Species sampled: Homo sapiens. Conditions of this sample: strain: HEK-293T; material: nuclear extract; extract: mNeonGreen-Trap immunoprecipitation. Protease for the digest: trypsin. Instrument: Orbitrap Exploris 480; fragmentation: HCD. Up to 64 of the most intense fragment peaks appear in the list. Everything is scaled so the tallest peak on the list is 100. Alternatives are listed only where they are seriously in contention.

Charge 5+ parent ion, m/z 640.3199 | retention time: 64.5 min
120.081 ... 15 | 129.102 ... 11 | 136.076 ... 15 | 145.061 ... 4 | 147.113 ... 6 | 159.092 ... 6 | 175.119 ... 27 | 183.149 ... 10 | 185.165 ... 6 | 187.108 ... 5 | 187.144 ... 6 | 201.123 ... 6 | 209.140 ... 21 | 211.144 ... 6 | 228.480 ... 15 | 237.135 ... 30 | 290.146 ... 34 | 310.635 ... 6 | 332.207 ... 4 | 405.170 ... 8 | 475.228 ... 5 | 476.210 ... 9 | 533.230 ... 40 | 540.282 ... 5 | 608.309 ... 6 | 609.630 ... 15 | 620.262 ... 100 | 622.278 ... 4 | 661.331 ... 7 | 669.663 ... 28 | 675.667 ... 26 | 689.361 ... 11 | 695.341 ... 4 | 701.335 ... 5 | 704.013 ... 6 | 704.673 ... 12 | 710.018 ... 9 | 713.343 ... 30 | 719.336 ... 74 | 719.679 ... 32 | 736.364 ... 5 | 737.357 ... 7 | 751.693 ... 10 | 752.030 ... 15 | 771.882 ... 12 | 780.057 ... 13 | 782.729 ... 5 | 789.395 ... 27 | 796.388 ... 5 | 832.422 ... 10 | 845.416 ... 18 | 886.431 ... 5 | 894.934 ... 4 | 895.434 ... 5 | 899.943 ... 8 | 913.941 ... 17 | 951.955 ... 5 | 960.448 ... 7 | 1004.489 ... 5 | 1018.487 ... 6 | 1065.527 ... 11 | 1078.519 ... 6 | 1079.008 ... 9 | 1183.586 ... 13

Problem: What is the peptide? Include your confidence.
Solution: HVLEGHDRGVNWAAFHPTMPLIVSGADDR [high, 99%]

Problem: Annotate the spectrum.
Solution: 175.119 -> y1, 290.146 -> y2, 405.170 -> y3, 476.210 -> y4, 533.230 -> y5, 620.262 -> y6, 310.635 -> y6^2, 719.336 -> y7, 832.422 -> y8, 752.030 -> y21^3, 237.135 -> b2, 736.364 -> b13^2, 771.882 -> b14^2, 845.416 -> b15^2, 913.941 -> b16^2, 609.630 -> b16^3, 675.667 -> b18^3, 1078.519 -> b19^2, 751.693 -> b20^3, 1183.586 -> b21^2, 789.395 -> b21^3, 332.207 -> b3-H2O, 1004.489 -> b18-NH3^2, 209.140 -> a2, 145.061 -> internal SG, 183.149 -> internal PL-CO, 187.108 -> internal VS, 211.144 -> internal PL, 540.282 -> internal PTMPL, 120.081 -> imm(F), 159.092 -> imm(W)

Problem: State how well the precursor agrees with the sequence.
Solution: Referenced to the computed m/z of 640.3198, the error is +0.2 ppm.

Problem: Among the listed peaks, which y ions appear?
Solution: y1, y2, y3, y4, y5, y6, y7, y8 and y21.

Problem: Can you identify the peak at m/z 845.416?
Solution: m/z 845.416 = b15^2; the first 15 residues (HVLEGHDRGVNWAAF), charge 2+.